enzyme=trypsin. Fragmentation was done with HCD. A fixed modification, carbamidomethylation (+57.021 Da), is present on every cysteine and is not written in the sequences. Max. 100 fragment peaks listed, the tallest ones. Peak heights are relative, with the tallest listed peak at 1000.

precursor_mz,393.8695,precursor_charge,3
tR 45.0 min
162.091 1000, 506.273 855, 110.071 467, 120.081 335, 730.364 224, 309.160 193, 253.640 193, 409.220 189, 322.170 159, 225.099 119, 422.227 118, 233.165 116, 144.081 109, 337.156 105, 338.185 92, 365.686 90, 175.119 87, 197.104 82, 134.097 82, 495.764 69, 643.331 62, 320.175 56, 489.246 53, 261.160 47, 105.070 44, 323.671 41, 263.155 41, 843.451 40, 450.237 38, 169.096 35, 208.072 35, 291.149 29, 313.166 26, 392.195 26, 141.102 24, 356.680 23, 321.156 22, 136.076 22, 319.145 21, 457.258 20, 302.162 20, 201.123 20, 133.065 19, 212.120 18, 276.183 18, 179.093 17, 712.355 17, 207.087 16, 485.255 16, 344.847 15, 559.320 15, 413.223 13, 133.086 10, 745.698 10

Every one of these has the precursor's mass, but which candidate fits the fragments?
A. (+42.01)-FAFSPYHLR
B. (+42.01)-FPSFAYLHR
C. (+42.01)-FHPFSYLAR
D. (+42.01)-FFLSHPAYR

Candidate D: (+42.01)-FFLSHPAYR.

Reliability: 0.99
Peak labels: Imm-H (110.07), Imm-F (120.08), Imm-Y (136.08), PA-CO internal (141.10), a1 (162.09), PA internal (169.10), y1 (175.12), SH-CO internal (197.10), LS internal (201.12), SH-H2O internal (207.09), SH internal (225.10), FL-CO internal (233.17), y4(2+) (253.64), FL internal (261.16), a2 (309.16), b2-H2O (319.15), y2-H2O (320.18), y2-NH3 (321.16), y5(2+) (322.17), b2 (337.16), y2 (338.19), y6-H2O(2+) (356.68), y6(2+) (365.69), y3-NH3 (392.20), y3 (409.22), y7-H2O(2+) (413.22), y7(2+) (422.23), b3 (450.24), FLSH internal (485.26), y4-NH3 (489.25), y8(2+) (495.76), y4 (506.27), y5 (643.33), y6-H2O (712.36), y6 (730.36), y7 (843.45)